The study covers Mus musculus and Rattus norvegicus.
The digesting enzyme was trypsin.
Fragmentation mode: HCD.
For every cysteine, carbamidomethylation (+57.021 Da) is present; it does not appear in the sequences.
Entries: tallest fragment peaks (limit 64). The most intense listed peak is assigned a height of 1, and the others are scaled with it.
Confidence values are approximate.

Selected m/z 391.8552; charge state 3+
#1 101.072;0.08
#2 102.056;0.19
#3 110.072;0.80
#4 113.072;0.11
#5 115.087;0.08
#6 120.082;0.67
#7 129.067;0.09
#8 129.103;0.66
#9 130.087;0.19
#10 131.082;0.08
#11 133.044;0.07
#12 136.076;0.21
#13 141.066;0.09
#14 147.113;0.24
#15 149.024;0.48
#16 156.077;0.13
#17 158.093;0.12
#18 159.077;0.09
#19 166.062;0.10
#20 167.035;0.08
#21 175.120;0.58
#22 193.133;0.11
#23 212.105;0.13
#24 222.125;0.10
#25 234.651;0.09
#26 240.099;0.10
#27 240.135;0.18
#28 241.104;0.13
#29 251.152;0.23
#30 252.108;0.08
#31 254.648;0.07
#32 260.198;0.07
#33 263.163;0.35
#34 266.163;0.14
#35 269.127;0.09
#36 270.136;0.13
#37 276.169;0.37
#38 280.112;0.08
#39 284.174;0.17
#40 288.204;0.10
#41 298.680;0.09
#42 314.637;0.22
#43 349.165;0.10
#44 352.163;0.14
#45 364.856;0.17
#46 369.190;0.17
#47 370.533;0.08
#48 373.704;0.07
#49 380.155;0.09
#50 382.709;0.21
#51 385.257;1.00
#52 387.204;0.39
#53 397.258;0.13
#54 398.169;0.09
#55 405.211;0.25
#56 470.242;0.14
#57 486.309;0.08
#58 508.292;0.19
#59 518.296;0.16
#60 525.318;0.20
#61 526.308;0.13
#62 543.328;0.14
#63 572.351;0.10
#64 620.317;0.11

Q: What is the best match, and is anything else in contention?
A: PNHCFIETR
Certainty: 99%
Close rivals: none in contention

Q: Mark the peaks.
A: immonium E 102.056 | immonium H 110.072 | immonium F 120.082 | immonium C(cam) 133.044 | y1-NH3 158.093 | y1 175.120 | b2 212.105 | y2 276.169 | b3 349.165 | y3-H2O 387.204 | y3 405.211 | y4 518.296

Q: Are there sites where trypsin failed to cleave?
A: Zero missed sites.

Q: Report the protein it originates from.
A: Alpha-1,3/1,6-mannosyltransferase ALG2 (Alg2, Q9DBE8, Mus musculus), residues 56 to 64 (other genes whose proteins hold it: 1).

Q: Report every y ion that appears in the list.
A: y1, y2, y3 and y4.